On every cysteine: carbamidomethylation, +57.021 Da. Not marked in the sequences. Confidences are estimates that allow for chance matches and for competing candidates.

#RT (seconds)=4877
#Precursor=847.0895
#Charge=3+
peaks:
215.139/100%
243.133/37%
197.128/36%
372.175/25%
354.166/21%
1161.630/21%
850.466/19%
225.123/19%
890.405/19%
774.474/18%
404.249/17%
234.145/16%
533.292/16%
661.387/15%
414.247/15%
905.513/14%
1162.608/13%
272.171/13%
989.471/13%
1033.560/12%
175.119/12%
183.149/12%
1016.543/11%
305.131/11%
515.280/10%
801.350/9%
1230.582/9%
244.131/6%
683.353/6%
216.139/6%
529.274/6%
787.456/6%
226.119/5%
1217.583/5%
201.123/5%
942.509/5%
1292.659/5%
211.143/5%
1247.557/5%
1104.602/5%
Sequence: EIELEDKFENMGAQMLKEVASK
Confidence in the match: almost certain
Error: +4.8 ppm | Cleavages seen: 12 of 21 | Precursor neutral mass: 2538.247 Da | Residues whose order the peaks leave open: E1-I2, L4-N10, V19-A20, S21-K22
Peak annotations:
a2 215.139
b2-H2O 225.123
y2 234.145
b2 243.133
DK internal 244.131
b3-H2O 354.166
b3 372.175
y4 404.249
y5-H2O 515.280
y5 533.292
y6 661.387
y7 774.474
y8 905.513
y9-NH3 1016.543
y9 1033.560
y10 1104.602
y11 1161.630
b10 1247.557
y12 1292.659

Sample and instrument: The sample material stems from Hyphomicrobium sp. MC8b. The sample: strain: MC8b; material: cells; medium: mineral minimal medium; time: exponential phase; genome: PRJEB40967. The protein sample was treated with trypsin for digestion. Analysis was carried out on Q Exactive HF.